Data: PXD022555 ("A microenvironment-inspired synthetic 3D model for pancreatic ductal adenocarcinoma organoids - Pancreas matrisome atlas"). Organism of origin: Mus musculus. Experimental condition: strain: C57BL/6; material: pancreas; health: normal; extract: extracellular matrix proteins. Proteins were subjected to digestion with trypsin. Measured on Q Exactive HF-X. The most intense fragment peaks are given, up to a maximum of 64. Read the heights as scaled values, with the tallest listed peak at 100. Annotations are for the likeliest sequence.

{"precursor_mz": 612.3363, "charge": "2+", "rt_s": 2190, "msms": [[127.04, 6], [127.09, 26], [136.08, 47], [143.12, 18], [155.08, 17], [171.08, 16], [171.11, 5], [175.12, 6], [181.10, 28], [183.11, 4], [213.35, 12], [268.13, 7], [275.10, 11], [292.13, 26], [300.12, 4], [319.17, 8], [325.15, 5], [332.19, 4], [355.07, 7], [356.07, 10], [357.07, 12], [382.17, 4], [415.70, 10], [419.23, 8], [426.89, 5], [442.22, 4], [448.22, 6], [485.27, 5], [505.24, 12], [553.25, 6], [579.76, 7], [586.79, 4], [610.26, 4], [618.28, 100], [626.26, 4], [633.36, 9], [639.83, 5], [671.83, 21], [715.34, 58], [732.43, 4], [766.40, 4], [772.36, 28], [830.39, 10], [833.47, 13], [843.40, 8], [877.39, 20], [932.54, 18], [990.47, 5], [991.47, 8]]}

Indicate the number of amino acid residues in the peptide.
It has 11 residues.

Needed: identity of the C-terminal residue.
Lysine, K.

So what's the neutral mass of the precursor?
Applying (m/z − 1.00728) × 2 yields 1222.658 Da.

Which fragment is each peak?
ion	m/z
y3+	332.19
y4+	419.23
y6+	633.36
y7+	732.43
y8+	833.47
y9+	932.54
b2+	292.13
b2-NH3+	275.10
Imm-Y	136.08

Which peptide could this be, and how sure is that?
YQVTVTLSGQK
Confidence: firm
Competing matches: none

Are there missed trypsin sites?
Count: 0.

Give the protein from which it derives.
Pancreatic triacylglycerol lipase (Pnlip, Q6P8U6), residues 357 to 367.

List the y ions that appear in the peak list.
y3, y4, y6, y7, y8 and y9.

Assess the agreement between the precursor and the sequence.
Expected m/z 612.3352; deviation +1.9 ppm.